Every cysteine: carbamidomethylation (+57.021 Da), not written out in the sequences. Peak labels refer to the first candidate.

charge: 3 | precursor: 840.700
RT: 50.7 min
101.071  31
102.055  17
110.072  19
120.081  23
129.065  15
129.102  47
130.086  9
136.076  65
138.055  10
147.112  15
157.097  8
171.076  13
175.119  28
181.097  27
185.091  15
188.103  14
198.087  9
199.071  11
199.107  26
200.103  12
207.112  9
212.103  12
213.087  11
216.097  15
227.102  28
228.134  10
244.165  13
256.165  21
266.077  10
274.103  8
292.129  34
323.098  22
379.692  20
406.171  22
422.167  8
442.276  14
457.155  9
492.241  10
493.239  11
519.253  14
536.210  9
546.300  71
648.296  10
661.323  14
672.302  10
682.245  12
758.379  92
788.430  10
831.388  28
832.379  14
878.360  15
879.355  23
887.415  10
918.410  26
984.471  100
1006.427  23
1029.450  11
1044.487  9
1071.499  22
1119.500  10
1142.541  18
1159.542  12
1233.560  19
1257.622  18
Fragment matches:
175.119	y1 +R
546.300	y6
661.323	y7 +D
758.379	y8 +P
379.692	y8++
887.415	y9 +E
984.471	y10 +P
1071.499	y11 +S
1142.541	y12 +A
292.129	b2 +YQ
406.171	b3 +N
519.253	b4 +L
648.296	b5 +E
129.065	internal GA
129.102	internal GV-CO
157.097	internal GV
185.091	internal SP
199.107	internal PE-CO
200.103	internal AQ
213.087	internal PD
227.102	internal PE
228.134	internal NL
101.071	imm Q
102.055	imm E
136.076	imm Y
Ranking:
  YQNLENDEDGAQASPEPDGGVGTR via the M+1 peak (confidence 40%)
  YQNLEN[+0.9840]DEDGAQASPEPDGGVGTR (confidence 35%)
  YQNLENDEDGAQ[+0.9840]ASPEPDGGVGTR (confidence 10%)
From protein: Transmembrane protein 134 (TMEM134, Q9H6X4); Location: 57-80; Taxon: Homo sapiens; Observed mass: 2519.078 Da (M+1 peak)

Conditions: The sample comes from Homo sapiens. Recorded for this sample: strain: ZR-75-1; material: cultured breast cancer cells; health: breast carcinoma cell line; method: label-free LC-MS/MS, Q Exactive. Proteins were cut into peptides with trypsin. Fragmentation type: HCD.